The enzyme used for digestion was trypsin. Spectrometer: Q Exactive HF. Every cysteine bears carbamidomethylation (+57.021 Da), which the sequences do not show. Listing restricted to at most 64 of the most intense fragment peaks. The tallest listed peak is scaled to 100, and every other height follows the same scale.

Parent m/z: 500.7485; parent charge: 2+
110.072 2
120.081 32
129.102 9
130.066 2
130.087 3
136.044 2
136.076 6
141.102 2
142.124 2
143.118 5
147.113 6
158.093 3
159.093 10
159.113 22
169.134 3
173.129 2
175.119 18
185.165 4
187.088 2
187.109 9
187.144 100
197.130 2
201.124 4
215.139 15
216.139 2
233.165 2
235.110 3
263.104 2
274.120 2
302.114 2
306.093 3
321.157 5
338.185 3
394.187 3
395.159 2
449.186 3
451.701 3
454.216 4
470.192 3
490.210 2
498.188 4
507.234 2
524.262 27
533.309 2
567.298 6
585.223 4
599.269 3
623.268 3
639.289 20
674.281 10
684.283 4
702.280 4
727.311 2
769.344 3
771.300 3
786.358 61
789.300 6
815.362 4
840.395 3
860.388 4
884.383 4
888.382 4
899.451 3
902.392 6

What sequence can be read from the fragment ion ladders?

The neutral mass calculated from the precursor m/z 500.7485 and charge 2+ is 999.482 Da.

y series (read from the C-terminus; start 19.018, water plus a proton):
y1 175.119: +156.101 = R
y2 338.185: +163.066 = Y
y3 524.262: +186.077 = W
y4 639.289: +115.027 = D
y5 786.358: +147.069 = F
y6 899.451: +113.093 = L/I
Whole peptide (MH+) minus the last y ion: 101.04 = T

Calculated mass 999.481 Da; matched peptide TLFDWYR. The ladders do not distinguish L from I.

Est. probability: 99%
Fragment matches: [(120.08, "imm. F"), (136.08, "imm. Y"), (158.09, "y1-NH3"), (159.09, "imm. W"), (175.12, "y1"), (187.14, "a2"), (197.13, "b2-H2O"), (215.14, "b2"), (235.11, "internal-FD-CO"), (263.10, "internal-FD"), (274.12, "internal-DW-CO"), (302.11, "internal-DW"), (321.16, "y2-NH3"), (338.19, "y2"), (449.19, "internal-FDW"), (507.23, "y3-NH3"), (524.26, "y3"), (639.29, "y4"), (786.36, "y5"), (899.45, "y6")]